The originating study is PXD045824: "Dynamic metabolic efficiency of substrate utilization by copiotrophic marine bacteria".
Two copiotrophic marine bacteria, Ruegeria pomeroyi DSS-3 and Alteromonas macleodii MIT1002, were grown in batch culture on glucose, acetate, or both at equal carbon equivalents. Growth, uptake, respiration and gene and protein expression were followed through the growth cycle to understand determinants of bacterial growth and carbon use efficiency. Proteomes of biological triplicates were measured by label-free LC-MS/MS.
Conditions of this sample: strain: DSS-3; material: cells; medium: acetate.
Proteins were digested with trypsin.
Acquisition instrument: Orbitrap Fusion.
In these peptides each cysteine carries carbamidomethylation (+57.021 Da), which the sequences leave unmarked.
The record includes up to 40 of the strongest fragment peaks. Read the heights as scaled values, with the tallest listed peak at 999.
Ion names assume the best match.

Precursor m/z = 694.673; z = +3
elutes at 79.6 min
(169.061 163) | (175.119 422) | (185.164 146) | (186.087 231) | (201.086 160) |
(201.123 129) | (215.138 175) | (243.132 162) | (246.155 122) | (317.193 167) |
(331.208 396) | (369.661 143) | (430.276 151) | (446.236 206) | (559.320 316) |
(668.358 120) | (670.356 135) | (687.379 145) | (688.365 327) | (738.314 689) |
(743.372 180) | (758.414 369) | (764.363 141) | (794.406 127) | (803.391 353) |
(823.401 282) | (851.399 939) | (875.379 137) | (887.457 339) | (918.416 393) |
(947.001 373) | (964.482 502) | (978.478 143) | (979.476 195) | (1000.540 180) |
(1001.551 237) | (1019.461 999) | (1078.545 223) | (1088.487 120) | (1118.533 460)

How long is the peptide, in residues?
Peptide length = 20 residues.

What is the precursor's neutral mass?
2080.997 Da, found by subtracting 1.00728 from the m/z and multiplying the difference by 3.

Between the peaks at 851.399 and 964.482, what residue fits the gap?
Between the peaks lies a gap of 113.083, matching leucine or isoleucine (L/I), for which the residue mass is 113.084.

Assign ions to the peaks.
175.119	y1+ +R
246.155	y2+ +A
317.193	y3+ +A
430.276	y4+ +I
559.320	y5+ +E
688.365	y6+ +E
803.391	y7+ +D
918.416	y8+ +D
1019.461	y9+ +T
1118.533	y10+ +V
738.314	b8+
369.661	b8++
851.399	b9+ +L
964.482	b10+ +L
670.356	y6-H2O+
823.401	a9+
201.123	int VT
215.138	int EI-CO
243.132	int EI

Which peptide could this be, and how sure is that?
1. HVNSGEGGLLVTDDEEIAAR (99%)